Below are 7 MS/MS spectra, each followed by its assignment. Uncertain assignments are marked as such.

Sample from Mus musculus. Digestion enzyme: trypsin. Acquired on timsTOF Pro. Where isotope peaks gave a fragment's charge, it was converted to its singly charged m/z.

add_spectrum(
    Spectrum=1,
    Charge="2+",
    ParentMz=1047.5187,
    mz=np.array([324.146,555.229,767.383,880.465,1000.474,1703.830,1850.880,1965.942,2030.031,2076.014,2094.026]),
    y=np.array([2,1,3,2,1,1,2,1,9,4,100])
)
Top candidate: HWGSSVLLVDLTHEEM(+15.99)PK
Reliability: 90%
Organism: Mus musculus
Assignments:
324.146	b2
555.229	b5
767.383	b7
880.465	b8
1000.474	y8
1703.830	b15
1850.880	b16
2094.026	prec

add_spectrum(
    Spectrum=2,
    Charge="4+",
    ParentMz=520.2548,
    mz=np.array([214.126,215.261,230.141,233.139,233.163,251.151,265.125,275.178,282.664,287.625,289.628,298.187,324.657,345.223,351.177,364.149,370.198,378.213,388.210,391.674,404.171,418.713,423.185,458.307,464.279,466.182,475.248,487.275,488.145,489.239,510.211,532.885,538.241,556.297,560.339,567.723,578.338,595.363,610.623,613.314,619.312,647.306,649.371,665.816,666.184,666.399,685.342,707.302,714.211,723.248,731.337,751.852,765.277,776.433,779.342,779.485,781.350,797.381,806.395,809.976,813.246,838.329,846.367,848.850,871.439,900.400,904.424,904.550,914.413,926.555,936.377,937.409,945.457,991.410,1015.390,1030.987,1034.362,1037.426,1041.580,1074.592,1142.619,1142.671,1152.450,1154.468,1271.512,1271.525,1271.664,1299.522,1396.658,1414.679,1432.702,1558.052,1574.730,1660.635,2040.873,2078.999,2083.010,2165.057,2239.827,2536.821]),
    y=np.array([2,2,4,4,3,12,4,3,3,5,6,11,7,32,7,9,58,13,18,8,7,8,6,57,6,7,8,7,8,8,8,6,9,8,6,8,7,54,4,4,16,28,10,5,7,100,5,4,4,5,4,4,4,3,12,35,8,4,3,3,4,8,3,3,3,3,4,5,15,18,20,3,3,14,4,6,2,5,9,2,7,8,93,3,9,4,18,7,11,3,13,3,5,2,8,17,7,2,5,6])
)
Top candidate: HIHVC(+57.02)C(+57.02)ETDFIAHLLGR
Reliability: 99%
Organism: Mus musculus
Assignments:
233.139	b2-H2O
251.151	b2
298.187	y5 2+
345.223	y3
364.149	int TDF
370.198	b3-H2O
388.210	b3
404.171	b6 2+
458.307	y4
487.275	b4
510.211	b8-H2O 2+
567.723	b9-H2O 2+
578.338	y5-NH3
595.363	y5
619.312	a5
647.306	b5
649.371	y6-NH3
666.399	y6
779.485	y7
926.555	y8
936.377	b7
1037.426	b8
1041.580	y9
1142.619	y10
1152.450	b9
1271.525	a10
1271.664	y11
1299.522	b10
1414.679	y12-NH3

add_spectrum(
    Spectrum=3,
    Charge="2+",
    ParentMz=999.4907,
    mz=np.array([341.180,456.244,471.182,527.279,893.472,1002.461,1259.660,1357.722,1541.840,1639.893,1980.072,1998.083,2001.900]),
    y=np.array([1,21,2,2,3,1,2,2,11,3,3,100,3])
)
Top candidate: VNSVGSSASSTQPLLVHEDA
Reliability: 60%
Assignments:
471.182	y4
893.472	y8

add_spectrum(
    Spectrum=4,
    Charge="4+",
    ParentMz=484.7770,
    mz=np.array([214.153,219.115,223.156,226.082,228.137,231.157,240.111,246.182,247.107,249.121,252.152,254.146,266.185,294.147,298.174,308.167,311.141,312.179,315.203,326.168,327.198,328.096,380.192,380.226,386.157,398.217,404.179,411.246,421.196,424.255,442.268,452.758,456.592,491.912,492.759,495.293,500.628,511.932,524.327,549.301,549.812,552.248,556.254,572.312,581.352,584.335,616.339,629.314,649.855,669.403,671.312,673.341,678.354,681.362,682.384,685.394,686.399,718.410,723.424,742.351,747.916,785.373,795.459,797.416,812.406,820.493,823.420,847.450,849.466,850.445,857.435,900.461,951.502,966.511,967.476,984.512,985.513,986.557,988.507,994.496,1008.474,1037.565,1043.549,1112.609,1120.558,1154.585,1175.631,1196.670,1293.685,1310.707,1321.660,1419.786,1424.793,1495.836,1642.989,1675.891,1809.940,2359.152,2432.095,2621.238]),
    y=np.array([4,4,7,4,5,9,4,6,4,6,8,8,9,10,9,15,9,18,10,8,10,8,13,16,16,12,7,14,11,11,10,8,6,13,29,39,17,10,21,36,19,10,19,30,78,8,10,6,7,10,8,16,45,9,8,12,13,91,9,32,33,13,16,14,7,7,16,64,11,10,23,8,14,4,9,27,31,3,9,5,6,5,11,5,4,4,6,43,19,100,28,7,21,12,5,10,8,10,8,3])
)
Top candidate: QITVAINVLHEHGIVHR
Reliability: 99%
Assignments:
214.153	a2
312.179	y2
315.203	a3
326.168	b3-NH3
380.192	int LHE
411.246	y3
424.255	b4-H2O
442.268	b4
492.759	y8 2+
495.293	b5-H2O
524.327	y4
549.301	y9 2+
581.352	y5
718.410	y6
747.916	y13 2+
847.450	y7
967.476	y8-NH3
984.512	y8
985.513	y8 M+1
1196.670	y10
1293.685	y11-NH3
1310.707	y11

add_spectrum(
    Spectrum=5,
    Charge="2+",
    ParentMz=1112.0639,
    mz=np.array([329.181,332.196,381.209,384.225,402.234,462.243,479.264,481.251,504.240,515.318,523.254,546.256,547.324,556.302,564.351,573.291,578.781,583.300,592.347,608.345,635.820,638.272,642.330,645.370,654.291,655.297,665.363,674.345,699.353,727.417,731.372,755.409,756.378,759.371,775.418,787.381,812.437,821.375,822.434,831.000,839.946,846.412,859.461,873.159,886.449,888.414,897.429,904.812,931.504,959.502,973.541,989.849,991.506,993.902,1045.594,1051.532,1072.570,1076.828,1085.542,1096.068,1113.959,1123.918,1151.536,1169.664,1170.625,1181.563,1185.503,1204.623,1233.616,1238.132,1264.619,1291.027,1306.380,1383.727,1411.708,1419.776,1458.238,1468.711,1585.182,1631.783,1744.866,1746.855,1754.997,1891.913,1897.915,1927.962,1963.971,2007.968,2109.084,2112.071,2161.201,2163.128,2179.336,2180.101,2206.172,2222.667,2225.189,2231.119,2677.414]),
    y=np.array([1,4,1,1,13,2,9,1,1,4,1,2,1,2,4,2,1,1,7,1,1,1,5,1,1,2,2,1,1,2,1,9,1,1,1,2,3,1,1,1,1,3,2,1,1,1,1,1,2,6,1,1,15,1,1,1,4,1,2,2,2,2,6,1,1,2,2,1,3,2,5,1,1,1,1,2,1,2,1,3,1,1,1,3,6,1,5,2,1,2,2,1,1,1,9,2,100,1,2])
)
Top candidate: IFAFLYGFLC(+57.02)PSYELPGTK
Reliability: 99%
Organism: Mus musculus
Assignments:
332.196	b3
384.225	y4-H2O
402.234	y4
479.264	b4
515.318	y5
564.351	a5
592.347	b5
727.417	a6
755.409	b6
812.437	b7
931.504	a8
959.502	b8
991.506	y9
1151.536	y10
1264.619	y11
1468.711	y13
1631.783	y14
1744.866	y15
1891.913	y16

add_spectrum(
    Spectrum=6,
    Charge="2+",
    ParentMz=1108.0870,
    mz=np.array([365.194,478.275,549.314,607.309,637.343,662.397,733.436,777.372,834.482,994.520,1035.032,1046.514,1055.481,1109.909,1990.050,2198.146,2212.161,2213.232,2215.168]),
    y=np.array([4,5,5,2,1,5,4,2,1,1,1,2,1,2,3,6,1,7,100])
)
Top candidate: NIHIALATLTLNYSVC(+57.02)FHK
Reliability: 99%
Organism: Mus musculus
Assignments:
365.194	b3
478.275	b4
549.314	b5
662.397	b6
733.436	b7
777.372	y6
834.482	b8
994.520	y17 2+
1035.032	b18 2+
2215.168	prec

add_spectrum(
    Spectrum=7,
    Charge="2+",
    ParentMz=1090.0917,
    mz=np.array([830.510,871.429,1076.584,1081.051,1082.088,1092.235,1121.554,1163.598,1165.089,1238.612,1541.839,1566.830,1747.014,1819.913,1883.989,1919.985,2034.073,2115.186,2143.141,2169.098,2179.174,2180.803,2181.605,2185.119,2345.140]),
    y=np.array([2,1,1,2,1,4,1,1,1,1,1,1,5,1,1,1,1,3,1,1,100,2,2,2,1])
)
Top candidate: GM(+15.99)LDPLEVHLLDFPNIVIK
Reliability: 90%
Organism: Mus musculus
Assignments:
830.510	y7
871.429	b8
1121.554	b10
1747.014	y15
1919.985	b17
2179.174	prec